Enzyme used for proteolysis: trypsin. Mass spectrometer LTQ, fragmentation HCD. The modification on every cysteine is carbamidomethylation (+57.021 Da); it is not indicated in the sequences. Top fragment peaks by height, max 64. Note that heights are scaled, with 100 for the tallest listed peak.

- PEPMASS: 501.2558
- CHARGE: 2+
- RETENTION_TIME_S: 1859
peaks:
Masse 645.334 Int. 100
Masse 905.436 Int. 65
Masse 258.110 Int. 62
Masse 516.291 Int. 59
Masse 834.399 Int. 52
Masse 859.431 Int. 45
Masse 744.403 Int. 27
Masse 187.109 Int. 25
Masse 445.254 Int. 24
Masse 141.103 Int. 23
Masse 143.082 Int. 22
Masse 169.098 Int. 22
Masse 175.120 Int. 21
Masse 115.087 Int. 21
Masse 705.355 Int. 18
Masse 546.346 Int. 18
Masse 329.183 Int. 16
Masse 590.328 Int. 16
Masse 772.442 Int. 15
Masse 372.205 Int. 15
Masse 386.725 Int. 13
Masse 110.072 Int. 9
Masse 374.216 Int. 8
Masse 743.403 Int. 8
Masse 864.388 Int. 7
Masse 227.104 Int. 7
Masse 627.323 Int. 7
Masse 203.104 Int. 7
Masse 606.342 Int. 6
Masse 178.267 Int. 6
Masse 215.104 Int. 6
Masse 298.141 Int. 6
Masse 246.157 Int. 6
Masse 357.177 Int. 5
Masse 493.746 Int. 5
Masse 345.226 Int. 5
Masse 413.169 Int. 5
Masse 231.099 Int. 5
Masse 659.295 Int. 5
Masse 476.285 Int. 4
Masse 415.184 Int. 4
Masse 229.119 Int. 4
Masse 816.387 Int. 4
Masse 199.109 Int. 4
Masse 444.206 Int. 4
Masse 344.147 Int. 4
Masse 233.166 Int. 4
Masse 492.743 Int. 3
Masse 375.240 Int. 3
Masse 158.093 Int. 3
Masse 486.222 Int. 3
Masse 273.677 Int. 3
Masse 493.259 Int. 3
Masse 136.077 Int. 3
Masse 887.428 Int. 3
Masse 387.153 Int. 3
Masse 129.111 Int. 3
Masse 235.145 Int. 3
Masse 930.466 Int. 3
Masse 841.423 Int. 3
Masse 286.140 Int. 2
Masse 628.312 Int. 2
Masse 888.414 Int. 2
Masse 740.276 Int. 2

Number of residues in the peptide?
The peptide has 10 residues.

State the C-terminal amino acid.
Arginine, R.

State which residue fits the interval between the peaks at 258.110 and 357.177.
Delta = 99.067; match: valine (V) (residue mass 99.068).

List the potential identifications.
  AADVEAAQAR - near certain

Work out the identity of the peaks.
115.09 [a2], 143.08 [b2], 158.09 [y1-NH3], 175.12 [y1], 187.11 [internal DV-CO], 215.10 [internal DV], 229.12 [internal VE], 246.16 [y2], 258.11 [b3], 286.14 [internal ADV], 329.18 [a4], 344.15 [internal DVE], 357.18 [b4], 374.22 [y3], 415.18 [internal ADVE], 445.25 [y4], 486.22 [b5], 492.74 [precursor-NH3²⁺], 516.29 [y5], 627.32 [y6-H2O], 628.31 [y6-NH3], 645.33 [y6], 744.40 [y7], 841.42 [y8-H2O], 859.43 [y8], 930.47 [y9]

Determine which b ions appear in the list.
b2, b3, b4 and b5.

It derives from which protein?
Dihydrodipicolinate synthase protein (dapAb, Q2K1W0), residues 235 to 244.

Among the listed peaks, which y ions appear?
y1, y2, y3, y4, y5, y6, y7, y8 and y9.